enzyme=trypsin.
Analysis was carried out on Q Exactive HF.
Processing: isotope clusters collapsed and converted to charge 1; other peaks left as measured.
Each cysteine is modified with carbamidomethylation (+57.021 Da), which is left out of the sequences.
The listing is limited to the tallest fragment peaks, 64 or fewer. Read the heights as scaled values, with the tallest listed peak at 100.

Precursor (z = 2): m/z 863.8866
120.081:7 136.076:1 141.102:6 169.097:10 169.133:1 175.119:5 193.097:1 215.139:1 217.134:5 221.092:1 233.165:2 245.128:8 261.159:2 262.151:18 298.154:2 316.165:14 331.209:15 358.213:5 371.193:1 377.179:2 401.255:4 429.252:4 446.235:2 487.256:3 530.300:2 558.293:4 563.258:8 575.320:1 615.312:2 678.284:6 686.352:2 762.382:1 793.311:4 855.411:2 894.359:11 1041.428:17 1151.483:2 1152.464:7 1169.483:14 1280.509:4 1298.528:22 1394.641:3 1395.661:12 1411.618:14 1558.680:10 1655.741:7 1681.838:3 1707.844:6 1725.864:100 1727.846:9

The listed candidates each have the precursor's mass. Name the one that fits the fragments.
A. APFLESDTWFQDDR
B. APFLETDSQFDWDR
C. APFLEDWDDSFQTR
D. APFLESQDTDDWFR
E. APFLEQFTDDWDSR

Answer: E, APFLEQFTDDWDSR. Matched b and y ion counts: 10 for A, 10 for B, 10 for C, 10 for D and 18 for E.

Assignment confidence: 0.99
Peak annotations: 120.081: immonium F, 141.102: a2, 169.097: b2, 175.119: y1, 217.134: int PF-CO, 233.165: int FL-CO, 245.128: int PF, 261.159: int FL, 262.151: y2, 298.154: b3-H2O, 316.165: b3, 358.213: int PFL, 371.193: int LEQ, 377.179: y3, 401.255: a4, 429.252: b4, 487.256: int PFLE, 530.300: a5, 558.293: b5, 563.258: y4, 615.312: int PFLEQ, 678.284: y5, 686.352: b6, 762.382: int PFLEQF, 793.311: y6, 894.359: y7, 1041.428: y8, 1151.483: y9-H2O, 1152.464: y9-NH3, 1169.483: y9, 1280.509: y10-H2O, 1298.528: y10, 1411.618: y11, 1558.680: y12, 1655.741: y13